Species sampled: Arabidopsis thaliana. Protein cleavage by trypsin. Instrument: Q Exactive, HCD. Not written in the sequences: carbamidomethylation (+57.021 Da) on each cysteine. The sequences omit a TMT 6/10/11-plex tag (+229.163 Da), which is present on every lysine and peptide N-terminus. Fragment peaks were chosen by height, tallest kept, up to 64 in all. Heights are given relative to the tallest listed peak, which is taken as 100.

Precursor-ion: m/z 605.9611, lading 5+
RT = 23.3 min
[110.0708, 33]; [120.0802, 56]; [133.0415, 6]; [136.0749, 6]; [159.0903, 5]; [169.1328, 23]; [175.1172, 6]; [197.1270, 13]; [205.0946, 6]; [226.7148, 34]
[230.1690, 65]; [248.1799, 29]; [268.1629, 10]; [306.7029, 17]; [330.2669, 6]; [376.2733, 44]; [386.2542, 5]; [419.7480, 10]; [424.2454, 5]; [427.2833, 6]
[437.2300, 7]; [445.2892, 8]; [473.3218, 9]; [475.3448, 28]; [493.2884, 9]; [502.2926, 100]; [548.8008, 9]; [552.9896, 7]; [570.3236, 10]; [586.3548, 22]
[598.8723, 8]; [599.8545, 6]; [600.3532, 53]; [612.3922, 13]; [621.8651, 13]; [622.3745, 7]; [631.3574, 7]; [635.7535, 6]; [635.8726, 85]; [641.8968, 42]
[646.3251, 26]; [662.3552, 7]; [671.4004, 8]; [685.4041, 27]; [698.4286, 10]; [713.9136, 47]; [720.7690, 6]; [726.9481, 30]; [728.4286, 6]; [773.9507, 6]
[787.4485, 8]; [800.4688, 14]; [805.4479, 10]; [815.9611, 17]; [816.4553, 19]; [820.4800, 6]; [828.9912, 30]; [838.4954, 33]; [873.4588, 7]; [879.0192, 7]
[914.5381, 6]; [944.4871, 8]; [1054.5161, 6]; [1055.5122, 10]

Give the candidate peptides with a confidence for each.
  EATDKPVAVGFGISKPEHVK (confident)

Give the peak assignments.
ion	m/z
y1+	376.2733
y2+	475.3448
y3+	612.3922
y3++	306.7029
y5+	838.4954
y5++	419.7480
y7++	641.8968
y8++	698.4286
y9++	726.9481
y10++	800.4688
y11++	828.9912
y11+++	552.9896
b4+	646.3251
b5++	502.2926
b7++	600.3532
b8++	635.8726
b9++	685.4041
b10++	713.9136
b11++	787.4485
b12++	815.9611
y5-H2O+	820.4800
b5-H2O++	493.2884
internal PV-CO	169.1328
internal PV	197.1270
internal GF	205.0946
internal PVA	268.1629
internal SK-H2O	427.2833
internal SK	445.2892
immonium H	110.0708
immonium F	120.0802
intact tag	230.1690
b12++ M+1	816.4553

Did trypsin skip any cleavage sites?
None.

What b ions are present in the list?
b4, b5, b7, b8, b9, b10, b11 and b12.

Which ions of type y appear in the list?
y1, y2, y3, y5, y7, y8, y9, y10 and y11.